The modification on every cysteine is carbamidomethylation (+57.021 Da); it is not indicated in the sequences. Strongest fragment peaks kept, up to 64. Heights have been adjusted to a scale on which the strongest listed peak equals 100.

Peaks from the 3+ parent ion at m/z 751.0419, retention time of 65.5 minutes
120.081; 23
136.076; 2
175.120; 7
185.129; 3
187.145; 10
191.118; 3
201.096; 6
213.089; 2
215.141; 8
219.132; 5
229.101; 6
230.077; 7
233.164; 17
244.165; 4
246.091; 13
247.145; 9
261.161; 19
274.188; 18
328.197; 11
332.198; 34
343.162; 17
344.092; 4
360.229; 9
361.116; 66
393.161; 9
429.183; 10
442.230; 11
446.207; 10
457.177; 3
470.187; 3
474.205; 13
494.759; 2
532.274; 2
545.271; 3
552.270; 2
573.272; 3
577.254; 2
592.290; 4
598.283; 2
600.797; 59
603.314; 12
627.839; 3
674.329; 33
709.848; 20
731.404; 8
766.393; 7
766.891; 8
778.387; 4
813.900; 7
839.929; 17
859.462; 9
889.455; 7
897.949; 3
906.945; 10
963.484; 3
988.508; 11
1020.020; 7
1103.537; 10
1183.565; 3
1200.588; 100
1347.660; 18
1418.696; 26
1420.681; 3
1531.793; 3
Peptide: MNDLVFIAFPDEQKAEEVR
Certainty: firm, 99%
Other candidates: -
Formula: C100H155N25O32S; Calculated mass: 2250.0991 Da; Error: +2.1 ppm; Matched intensity: 86%; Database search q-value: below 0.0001; Protein: DUF1269 domain-containing protein (BruAb2_0845, Q577E7); Residues: 1-19; Precursor neutral mass: 2250.104 Da
Annotated peaks: {"120.081": "immonium F", "175.120": "y1+", "185.129": "int IA", "213.089": "int PD", "230.077": "int ND", "233.164": "int FI-CO", "246.091": "b2+", "247.145": "int VF", "261.161": "int FI", "274.188": "y2+", "328.197": "int QKA", "332.198": "int FIA", "343.162": "int NDL", "344.092": "b3-NH3+", "360.229": "int LVF", "361.116": "b3+", "442.230": "int NDLV", "446.207": "a4+", "457.177": "b4-NH3+", "470.187": "int PDEQ", "474.205": "b4+", "494.759": "y8++", "532.274": "y4+", "552.270": "y9++", "573.272": "b5+", "592.290": "y10-NH3++", "598.283": "int PDEQK", "600.797": "y10++", "603.314": "y5+", "674.329": "y11++", "709.848": "y12++", "731.404": "y6+", "766.393": "y13++", "766.891": "y13++ isotope", "839.929": "y14++", "859.462": "y7+", "889.455": "y15++", "988.508": "y8+", "1103.537": "y9+", "1183.565": "y10-NH3+", "1200.588": "y10+", "1347.660": "y11+", "1418.696": "y12+", "1531.793": "y13+"}

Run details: The analysed material came from Brucella abortus. Conditions of this sample: strain: 104-M; material: cells. Digest: trypsin. Spectrometer: Q Exactive.